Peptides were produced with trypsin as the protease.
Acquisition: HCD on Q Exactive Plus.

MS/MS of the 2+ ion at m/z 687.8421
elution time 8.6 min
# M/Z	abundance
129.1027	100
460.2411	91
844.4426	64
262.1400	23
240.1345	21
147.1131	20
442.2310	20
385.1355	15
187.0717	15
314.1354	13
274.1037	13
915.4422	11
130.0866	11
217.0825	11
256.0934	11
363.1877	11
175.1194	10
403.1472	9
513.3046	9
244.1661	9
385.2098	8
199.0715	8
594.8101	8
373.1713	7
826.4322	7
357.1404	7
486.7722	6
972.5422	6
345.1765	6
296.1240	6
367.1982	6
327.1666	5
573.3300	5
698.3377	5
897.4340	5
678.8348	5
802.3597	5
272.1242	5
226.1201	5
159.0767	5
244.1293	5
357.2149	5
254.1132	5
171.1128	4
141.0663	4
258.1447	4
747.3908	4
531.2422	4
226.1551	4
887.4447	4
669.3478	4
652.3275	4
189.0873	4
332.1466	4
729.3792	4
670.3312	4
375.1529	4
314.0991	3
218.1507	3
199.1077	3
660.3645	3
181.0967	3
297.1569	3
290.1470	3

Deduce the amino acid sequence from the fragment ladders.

Given a precursor m/z of 687.8421 and a charge of 2+, the neutral mass equals 1373.670 Da.

y ladder, read from the C-terminal end, beginning with water plus a proton (19.018):
y1 147.1131: +128.0953 = K
y2 262.1400: +115.0269 = D
y3 363.1877: +101.0477 = T
y4 460.2411: +97.0534 = P
y5 573.3300: +113.0889 = L/I
y7 747.3908: +174.0608 = possibly S + S
y8 844.4426: +97.0518 = P
y9 972.5422: +128.0996 = K
From: last y ion; to: whole peptide (MH+); difference: 402.13 = a gap that this step does not resolve

The b series is read from the N-terminus and starts from a proton (1.007):
b(n) 187.0717: +186.0644 = a gap that may be W, or A + D, or E + G (this step gives no order)
b(n) 274.1037: +87.0320 = S
b(n) 403.1472: +129.0435 = E
b(n) 531.2422: +128.0950 = K
b(n) 802.3597: +271.1175 = a gap that may be D + R (this step gives no order)
b(n) 915.4422: +113.0825 = L/I

Result: <gap 186.0644>SEKP<gap 174.0608>LPTDK, incomplete where a mass is shown. I and L are not distinguished.

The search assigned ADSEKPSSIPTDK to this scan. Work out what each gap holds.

Gap 186.0644 -> AD (186.064)
Gap 174.0608 -> SS (174.064)
Calculated mass 1373.667 Da; observed 1373.670 Da.

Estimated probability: 99%
Peak assignments: [(129.1027, "y1-H2O"), (130.0866, "y1-NH3"), (147.1131, "y1"), (159.0767, "a2"), (171.1128, "internal PT-CO"), (181.0967, "internal PT-H2O"), (187.0717, "b2"), (189.0873, "internal SE-CO"), (199.0715, "internal SE-H2O"), (199.1077, "internal PT"), (217.0825, "internal SE"), (226.1551, "internal KP"), (240.1345, "internal EK-H2O"), (244.1293, "y2-H2O"), (254.1132, "internal PSS-H2O"), (256.0934, "b3-H2O"), (258.1447, "internal EK"), (262.1400, "y2"), (272.1242, "internal PSS"), (274.1037, "b3"), (296.1240, "internal PTD-H2O"), (314.1354, "internal PTD"), (345.1765, "y3-H2O"), (363.1877, "y3"), (375.1529, "a4"), (385.1355, "b4-H2O"), (385.2098, "internal PSSI"), (403.1472, "b4"), (442.2310, "y4-H2O"), (460.2411, "y4"), (486.7722, "y9²⁺"), (531.2422, "b5"), (573.3300, "y5"), (594.8101, "y11²⁺"), (652.3275, "y12²⁺"), (678.8348, "precursor-H2O²⁺"), (729.3792, "y7-H2O"), (747.3908, "y7"), (802.3597, "b8"), (826.4322, "y8-H2O"), (844.4426, "y8"), (887.4447, "a9"), (897.4340, "b9-H2O"), (915.4422, "b9"), (972.5422, "y9")]